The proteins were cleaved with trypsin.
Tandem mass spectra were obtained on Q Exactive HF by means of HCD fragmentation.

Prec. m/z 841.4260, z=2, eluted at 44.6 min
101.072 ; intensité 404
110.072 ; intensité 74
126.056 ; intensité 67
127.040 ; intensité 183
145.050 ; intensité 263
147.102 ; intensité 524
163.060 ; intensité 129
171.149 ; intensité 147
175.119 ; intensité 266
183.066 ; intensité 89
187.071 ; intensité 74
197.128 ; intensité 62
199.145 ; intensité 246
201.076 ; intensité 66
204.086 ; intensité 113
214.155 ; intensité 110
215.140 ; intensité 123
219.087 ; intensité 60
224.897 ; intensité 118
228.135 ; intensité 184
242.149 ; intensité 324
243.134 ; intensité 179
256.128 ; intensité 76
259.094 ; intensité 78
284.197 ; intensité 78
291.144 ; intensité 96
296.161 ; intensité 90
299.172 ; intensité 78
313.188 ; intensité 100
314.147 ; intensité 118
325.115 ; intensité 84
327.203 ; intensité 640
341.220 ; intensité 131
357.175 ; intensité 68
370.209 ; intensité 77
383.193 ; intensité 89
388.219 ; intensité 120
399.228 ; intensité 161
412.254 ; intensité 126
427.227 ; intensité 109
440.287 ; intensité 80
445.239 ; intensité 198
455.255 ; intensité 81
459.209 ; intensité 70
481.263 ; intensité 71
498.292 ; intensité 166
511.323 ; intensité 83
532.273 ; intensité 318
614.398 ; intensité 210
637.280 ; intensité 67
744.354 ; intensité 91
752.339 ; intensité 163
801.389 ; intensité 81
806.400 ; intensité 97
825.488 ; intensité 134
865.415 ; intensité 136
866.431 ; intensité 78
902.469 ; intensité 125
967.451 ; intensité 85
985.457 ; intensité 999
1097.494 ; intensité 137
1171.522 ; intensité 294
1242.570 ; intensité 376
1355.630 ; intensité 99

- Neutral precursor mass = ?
  1680.837 Da, where the mass equals 2 times (m/z − 1.00728).

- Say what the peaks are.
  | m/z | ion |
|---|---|
| 388.22 | y4 |
| 445.24 | y5 |
| 532.27 | y6 |
| 744.35 | y8 |
| 985.46 | y11 |
| 1171.52 | y13 |
| 1242.57 | y14 |
| 1355.63 | y15 |
| 199.15 | b2 |
| 327.20 | b3 |
| 440.29 | b4 |
| 511.32 | b5 |
| 370.21 | y4-H2O |
| 427.23 | y5-H2O |
| 967.45 | y11-H2O |
| 171.15 | a2 |
| 187.07 | internal-GE |
| 214.16 | internal-QL-CO |
| 228.14 | internal-VQ |
| 242.15 | internal-QL |
| 313.19 | internal-QLA |
| 341.22 | internal-VQL |
| 412.25 | internal-VQLA |
| 101.07 | imm(Q) |

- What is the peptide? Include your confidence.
    VVQLAGEPSGPDSGPGSK	0.99

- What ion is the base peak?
  m/z 985.457 is labelled y11, which refers to the last 11 residues (PSGPDSGPGSK), charge 1+.